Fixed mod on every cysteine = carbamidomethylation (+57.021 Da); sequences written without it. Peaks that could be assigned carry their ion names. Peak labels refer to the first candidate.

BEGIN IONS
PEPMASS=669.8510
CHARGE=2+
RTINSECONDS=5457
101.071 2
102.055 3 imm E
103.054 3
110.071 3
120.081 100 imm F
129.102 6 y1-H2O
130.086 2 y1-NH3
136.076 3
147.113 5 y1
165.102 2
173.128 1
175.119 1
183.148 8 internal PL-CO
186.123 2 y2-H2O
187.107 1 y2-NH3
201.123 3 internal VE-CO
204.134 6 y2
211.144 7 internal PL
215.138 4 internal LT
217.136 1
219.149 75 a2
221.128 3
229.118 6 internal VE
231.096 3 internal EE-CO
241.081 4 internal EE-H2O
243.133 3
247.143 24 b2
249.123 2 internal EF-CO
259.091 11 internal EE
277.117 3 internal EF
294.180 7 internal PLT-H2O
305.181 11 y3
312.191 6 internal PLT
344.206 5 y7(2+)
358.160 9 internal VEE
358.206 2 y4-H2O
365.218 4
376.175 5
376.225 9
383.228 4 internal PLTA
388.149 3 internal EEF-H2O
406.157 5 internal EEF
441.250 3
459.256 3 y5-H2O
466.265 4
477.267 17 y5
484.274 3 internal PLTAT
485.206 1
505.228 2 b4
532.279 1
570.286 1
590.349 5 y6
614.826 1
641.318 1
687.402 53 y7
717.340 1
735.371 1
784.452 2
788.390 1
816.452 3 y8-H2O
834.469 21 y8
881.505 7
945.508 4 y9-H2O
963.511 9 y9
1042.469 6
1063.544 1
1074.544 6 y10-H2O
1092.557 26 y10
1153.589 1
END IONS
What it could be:
1. FVEEFPLTATGK	confident, 99%
Precursor error: +0.5 ppm
Share of listed intensity explained: 87%
Residues whose order the peaks leave open: F1-V2, T8-A9

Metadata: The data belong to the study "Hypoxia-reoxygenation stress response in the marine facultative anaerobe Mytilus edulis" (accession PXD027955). The specimen is from Mytilus edulis. Experimental condition: material: digestive gland mitochondria; extract: phosphoprotein enrichment; treatment: hypoxia-reoxygenation (10 min anoxia, 15 min reoxygenation). The peptides come from proteins digested with trypsin. The instrument was Q Exactive.